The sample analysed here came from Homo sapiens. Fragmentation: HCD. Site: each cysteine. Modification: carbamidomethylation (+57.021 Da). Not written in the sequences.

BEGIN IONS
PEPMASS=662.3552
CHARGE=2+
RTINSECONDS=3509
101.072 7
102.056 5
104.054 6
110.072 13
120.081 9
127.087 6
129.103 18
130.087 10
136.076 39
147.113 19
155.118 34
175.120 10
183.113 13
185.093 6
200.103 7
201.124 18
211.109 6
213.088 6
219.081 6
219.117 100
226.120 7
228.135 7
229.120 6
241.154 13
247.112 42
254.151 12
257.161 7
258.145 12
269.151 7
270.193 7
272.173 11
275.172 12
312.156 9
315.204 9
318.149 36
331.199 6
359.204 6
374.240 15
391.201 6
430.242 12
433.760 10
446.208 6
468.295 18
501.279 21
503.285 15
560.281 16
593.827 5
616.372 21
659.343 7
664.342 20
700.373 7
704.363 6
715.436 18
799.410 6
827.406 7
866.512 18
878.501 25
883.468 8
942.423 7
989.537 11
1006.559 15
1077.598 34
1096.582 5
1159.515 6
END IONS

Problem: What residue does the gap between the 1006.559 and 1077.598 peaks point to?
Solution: Gap 71.039: alanine (A), residue mass 71.037.

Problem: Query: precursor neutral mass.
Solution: The expression (m/z − 1.00728) × 2 evaluates to 1322.696 Da.

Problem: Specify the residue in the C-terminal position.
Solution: Lysine [K].

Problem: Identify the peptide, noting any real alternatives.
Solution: M(+15.99)VAQYVLEVQK
Probability: 0.99

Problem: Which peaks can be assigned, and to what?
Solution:
219.12  a2
247.11  b2
136.08  immonium Y
318.15  b3
1077.60  y9
878.50  y7
616.37  y5
147.11  y1
715.44  y6
201.12  internal EV-CO
129.10  y1-H2O
503.29  y4
374.24  y3
1006.56  y8
183.11  b2-CH4SO
275.17  y2
254.15  b3-CH4SO
258.15  y2-NH3
989.54  y8-NH3
130.09  y1-NH3
101.07  immonium Q
200.10  internal AQ
228.14  internal VQ
257.16  y2-H2O
104.05  immonium M
391.20  internal QYV
229.12  internal EV
446.21  b4
211.11  internal EV-H2O
102.06  immonium E

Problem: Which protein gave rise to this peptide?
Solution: Unhealthy ribosome biogenesis protein 2 homolog (URB2, Q14146), residues 1449 to 1459.